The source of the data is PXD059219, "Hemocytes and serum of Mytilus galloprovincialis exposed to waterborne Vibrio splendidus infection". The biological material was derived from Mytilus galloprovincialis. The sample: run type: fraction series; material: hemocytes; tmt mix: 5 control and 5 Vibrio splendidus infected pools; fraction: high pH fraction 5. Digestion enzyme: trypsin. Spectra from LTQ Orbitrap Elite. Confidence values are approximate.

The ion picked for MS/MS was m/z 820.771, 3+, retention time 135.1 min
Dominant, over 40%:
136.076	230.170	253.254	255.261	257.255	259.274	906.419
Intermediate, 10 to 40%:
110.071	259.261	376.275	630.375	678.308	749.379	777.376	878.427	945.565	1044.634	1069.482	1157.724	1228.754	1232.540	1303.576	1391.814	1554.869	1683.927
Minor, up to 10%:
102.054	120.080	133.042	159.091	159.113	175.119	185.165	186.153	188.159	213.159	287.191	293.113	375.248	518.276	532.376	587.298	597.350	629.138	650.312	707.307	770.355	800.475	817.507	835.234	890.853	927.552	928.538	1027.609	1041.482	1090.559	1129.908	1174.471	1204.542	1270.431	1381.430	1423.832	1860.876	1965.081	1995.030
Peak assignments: 376.275 y_1 | 532.376 y_2 | 817.507 y_5 | 945.565 y_6 | 1044.634 y_7 | 1157.724 y_8 | 1228.754 y_9 | 1391.814 y_10 | 1554.869 y_11 | 1683.927 y_12 | 287.191 b_1 | 518.276 b_4 | 678.308 b_5 | 777.376 b_6 | 906.419 b_7 | 1069.482 b_8 | 1232.540 b_9 | 1303.576 b_10 | 630.375 y_3-NH3 | 800.475 y_5-NH3 | 927.552 y_6-H2O | 928.538 y_6-NH3 | 1027.609 y_7-NH3 | 650.312 a_5 | 749.379 a_6 | 878.427 a_7 | 1041.482 a_8 | 1204.542 a_9 | 185.165 internal IV-CO | 213.159 internal IV | 293.113 internal EY | 102.054 imm. E | 133.042 imm. C(cam) | 136.076 imm. Y | 230.170 tag ion
ID: (tmt)-GSGSC(cam)VEYYAIVQAVDRK(tmt) - very high, 99%
Mods: a TMT 6/10/11-plex tag on the N-terminus, carbamidomethylation on C5 and a TMT 6/10/11-plex tag on K18
Chemical formula: C102[13C]8H176N26[15N]2O33S
Explained intensity: 58%
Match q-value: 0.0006
Protein's organism: Mytilus galloprovincialis
Neutral mass: 2459.291 Da